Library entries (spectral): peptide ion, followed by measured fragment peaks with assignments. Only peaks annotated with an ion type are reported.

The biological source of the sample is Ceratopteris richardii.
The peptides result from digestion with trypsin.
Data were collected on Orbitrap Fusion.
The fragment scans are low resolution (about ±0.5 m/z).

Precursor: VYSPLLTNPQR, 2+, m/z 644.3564
350.27;0.07 [b3]
469.90;0.49 [y8^2]
496.15;0.13 [y4-H2O]
635.56;1.00 [precursor-H2O^2]
728.31;0.09 [y6]
774.45;0.10 [b7]
938.60;0.22 [y8]
939.63;0.10 [y8 iso1]
1025.61;0.13 [y9]
1113.53;0.09 [b10]
Confidence: fairly confident, 95%

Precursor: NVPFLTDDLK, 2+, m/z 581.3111
186.08;0.10 [a2]
214.11;0.12 [b2]
474.89;0.71 [y8^2]
572.46;0.12 [precursor-H2O^2]
948.48;1.00 [y8]
949.50;0.43 [y8 iso1]
Confidence: confident, 99%

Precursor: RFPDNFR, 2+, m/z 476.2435
175.14;0.07 [y1]
287.12;0.04 [b2-NH3]
304.18;0.09 [b2]
436.21;1.00 [y3]
437.23;0.21 [y3 iso1]
467.53;0.59 [precursor-H2O^2]
468.18;0.51 [precursor-NH3^2]
499.27;0.06 [b4-NH3]
516.22;0.91 [b4]
517.21;0.21 [b4 iso1]
630.24;0.13 [b5]
648.29;0.25 [y5]
649.22;0.09 [y5 iso1]
749.32;0.09 [a6]
760.32;0.03 [b6-NH3]
777.34;0.12 [b6]
795.33;0.27 [y6]
796.30;0.11 [y6 iso1]
Confidence: confident, 99%